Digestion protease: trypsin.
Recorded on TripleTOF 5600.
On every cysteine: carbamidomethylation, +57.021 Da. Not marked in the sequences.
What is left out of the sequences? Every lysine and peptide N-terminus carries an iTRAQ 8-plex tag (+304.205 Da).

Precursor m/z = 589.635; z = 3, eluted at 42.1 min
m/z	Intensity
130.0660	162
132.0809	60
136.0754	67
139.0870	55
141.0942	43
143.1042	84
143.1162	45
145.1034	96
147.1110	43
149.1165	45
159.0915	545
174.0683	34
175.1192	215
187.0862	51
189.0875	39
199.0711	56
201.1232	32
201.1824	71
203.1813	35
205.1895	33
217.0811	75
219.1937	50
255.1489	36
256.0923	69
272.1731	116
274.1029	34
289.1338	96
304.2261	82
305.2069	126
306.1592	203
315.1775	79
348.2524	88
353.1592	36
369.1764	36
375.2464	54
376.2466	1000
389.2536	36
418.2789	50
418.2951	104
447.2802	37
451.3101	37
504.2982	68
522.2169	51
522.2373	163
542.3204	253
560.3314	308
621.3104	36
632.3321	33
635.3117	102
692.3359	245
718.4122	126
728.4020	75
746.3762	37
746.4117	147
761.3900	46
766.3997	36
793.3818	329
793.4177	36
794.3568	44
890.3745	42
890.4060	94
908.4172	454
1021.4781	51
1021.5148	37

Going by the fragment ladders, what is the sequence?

The neutral mass of the precursor (m/z 589.635, 3+) is 1765.883 Da.

Reading from the C-terminal end, the y series starts at water plus a proton (19.018):
y1 175.1192: +156.1014 = R
y2 306.1592: +131.0400 = M
y4 522.2373: +216.0781 = a gap (could be D + T, or E + S, in either order)
y5 635.3117: +113.0744 = L/I
y6 692.3359: +57.0242 = G
y7 793.3818: +101.0459 = T
y8 908.4172: +115.0354 = D
y9 1021.5148: +113.0976 = L/I
Mass difference, last y ion to MH+: 745.38 = residues left unassigned

b ions read from the N-terminal end; the starting point is a proton (1.007):
b1 376.2466: +375.2393 = A with the terminal +304.21
b3 560.3314: +184.0848 = a gap (could be P + S, in either order)
b4 746.4117: +186.0803 = W

That gives A{184.0848}WLDTGL{216.0781}MR; these steps do not settle the rest. Read L as L or I.

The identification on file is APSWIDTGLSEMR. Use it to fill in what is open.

The gap of 184.0848 is PS, calculated 184.085.
The gap of 216.0781 is SE, calculated 216.075.
The peptide's calculated mass is 1765.898 Da.

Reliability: confident, 99%
Peak labels: {"376.2466": "b(1)", "159.0915": "imm(W)", "908.4172": "y(8)", "793.3818": "y(7)", "560.3314": "b(3)", "542.3204": "b(3)-18", "692.3359": "y(6)", "175.1192": "y(1)", "306.1592": "y(2)", "522.2373": "y(4)", "746.4117": "b(4)", "718.4122": "a(4)", "635.3117": "y(5)", "289.1338": "y(2)-17", "890.4060": "y(8)-18", "348.2524": "a(1)", "728.4020": "b(4)-18", "217.0811": "int. DT", "256.0923": "int. DTG-18", "199.0711": "int. DT-18", "189.0875": "int. DT-28", "1021.5148": "y(9)", "274.1029": "int. DTG", "201.1232": "int. LS"}